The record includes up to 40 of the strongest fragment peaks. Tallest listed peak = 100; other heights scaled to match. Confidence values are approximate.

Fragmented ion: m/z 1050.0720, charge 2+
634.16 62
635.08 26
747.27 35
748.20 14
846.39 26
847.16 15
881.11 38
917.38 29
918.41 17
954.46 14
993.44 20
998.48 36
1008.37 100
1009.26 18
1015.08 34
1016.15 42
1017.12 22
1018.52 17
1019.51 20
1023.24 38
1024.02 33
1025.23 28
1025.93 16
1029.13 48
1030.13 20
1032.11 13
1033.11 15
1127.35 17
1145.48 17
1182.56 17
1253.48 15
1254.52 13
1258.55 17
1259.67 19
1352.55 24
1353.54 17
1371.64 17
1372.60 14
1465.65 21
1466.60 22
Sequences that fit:
1) AISAAENAILEVAVIGQSGTGK, probability 0.90
Modifications: none; Calculated mass: 2098.1270 Da; Precursor error: +1.2 ppm; Backbone bonds with an ion: 7 of 21; Observed mass: 2098.129 Da
Assigned peaks: {"y7": 634.16, "y7 M+1": 635.08, "y8": 747.27, "y8 M+1": 748.20, "y9": 846.39, "y10": 917.38, "y10 M+1": 918.41, "b10": 954.46, "y12": 1145.48, "b12": 1182.56, "b13": 1253.48, "b13 M+1": 1254.52, "y13": 1258.55, "b14": 1352.55, "b14 M+1": 1353.54, "y14": 1371.64, "y14 M+1": 1372.60, "b15": 1465.65, "b15 M+1": 1466.60}

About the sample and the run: Enzyme used for proteolysis: trypsin. Fragmentation type: CID. MS2 resolution: low (0.5 m/z tolerance).